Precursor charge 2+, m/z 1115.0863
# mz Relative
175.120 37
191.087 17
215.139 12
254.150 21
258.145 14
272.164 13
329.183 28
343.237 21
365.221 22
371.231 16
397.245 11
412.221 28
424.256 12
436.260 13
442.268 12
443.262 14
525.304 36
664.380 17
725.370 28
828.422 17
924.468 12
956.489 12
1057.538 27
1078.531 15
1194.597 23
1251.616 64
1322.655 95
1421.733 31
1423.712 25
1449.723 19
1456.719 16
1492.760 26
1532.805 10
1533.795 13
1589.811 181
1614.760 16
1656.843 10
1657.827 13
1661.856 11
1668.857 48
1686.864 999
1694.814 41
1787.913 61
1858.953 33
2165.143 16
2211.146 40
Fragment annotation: y1 +R at 175.120, y5 at 664.380, y7 +YE at 956.489, y8 +T at 1057.538, y9 +H at 1194.597, y10 +G at 1251.616, y11 +A at 1322.655, y12 +V at 1421.733, y13 +A at 1492.760, y14 +P at 1589.811, y15 +P at 1686.864, y16 +T at 1787.913, y17 +A at 1858.953, b2 +LT at 215.139, b3 +G at 272.164, b4 +V at 371.231, b5 +A at 442.268, y15-H2O at 1668.857, b3-H2O at 254.150, b5-H2O at 424.256, b6-H2O at 525.304, a4 at 343.237, int(TGV) at 258.145, int(TGVA) at 329.183, int(PPAV) at 365.221, int(PPAVA) at 436.260
Interpretation: LTGVATPPAVAGHTYEQYVVR
Conf.: 99%
Formula: C101H157N27O30 | Matched intensity: 83% | Bond coverage: 15 of 20 | Taxon: Streptomyces rimosus | Order taken from the database: L1-T2, Y15-E16, Q17-V20

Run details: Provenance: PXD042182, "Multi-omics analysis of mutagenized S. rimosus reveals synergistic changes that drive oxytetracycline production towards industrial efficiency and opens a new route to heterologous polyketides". The sample was taken from Streptomyces rimosus subsp. rimosus. Protein digestion was performed with trypsin. Instrument for these spectra: Q Exactive HF. Where isotope peaks gave a fragment's charge, it was converted to its singly charged m/z.